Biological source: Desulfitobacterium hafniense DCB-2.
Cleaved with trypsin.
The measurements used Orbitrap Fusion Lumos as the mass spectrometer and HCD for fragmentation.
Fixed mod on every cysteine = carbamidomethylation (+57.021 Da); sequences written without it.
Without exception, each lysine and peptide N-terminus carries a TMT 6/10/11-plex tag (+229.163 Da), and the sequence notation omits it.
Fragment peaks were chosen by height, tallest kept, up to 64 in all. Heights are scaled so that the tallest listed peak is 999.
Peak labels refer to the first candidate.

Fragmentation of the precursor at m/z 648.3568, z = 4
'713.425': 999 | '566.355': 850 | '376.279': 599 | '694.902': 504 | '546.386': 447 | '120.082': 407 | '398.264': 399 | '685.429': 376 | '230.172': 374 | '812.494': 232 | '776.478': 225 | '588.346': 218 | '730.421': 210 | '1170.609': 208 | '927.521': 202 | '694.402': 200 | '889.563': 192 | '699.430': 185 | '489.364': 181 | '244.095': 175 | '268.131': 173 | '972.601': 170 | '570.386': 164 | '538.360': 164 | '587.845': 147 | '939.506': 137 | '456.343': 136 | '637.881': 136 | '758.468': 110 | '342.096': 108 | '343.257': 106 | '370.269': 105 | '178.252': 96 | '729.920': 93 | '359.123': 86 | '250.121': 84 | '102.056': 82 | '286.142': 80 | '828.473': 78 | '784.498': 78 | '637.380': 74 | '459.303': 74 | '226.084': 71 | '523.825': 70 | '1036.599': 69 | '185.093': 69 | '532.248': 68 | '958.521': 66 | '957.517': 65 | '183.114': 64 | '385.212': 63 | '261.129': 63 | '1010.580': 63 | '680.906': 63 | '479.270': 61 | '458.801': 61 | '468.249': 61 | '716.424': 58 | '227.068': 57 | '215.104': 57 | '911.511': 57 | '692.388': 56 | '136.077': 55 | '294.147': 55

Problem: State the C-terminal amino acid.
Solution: Lysine [K].

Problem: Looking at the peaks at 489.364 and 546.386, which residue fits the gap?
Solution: A gap of 57.022 fits glycine (G), residue mass 57.021.

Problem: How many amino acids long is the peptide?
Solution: Residues: 20.

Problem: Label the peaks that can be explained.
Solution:
imm E	102.056
imm F	120.082
internal-PS	185.093
internal-VD	215.104
intact tag	230.172
internal-DQ	244.095
internal-M(ox)L	261.129
internal-PST-H2O	268.131
internal-PST	286.142
internal-DQD	359.123
a2+	370.269
y1+	376.279
internal-PSTV	385.212
b2+	398.264
y2+	489.364
internal-PSTVM(ox)	532.248
a4+	538.360
y3+	546.386
b4+	566.355
a5+	685.429
b5+	713.425
y5-H2O+	758.468
y5+	776.478
a6+	784.498
b6+	812.494
y6+	889.563
b7+	927.521
y15++	939.506
y7-CH4SO+	972.601
y7+	1036.599
b9+	1170.609

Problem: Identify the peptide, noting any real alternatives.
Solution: PAPAFVDQDPSTVM(ox)LETGIK
Confidence: probable, 95%

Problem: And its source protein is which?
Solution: ATP synthase subunit beta (atpD, B8FZ34), residues 115 to 134.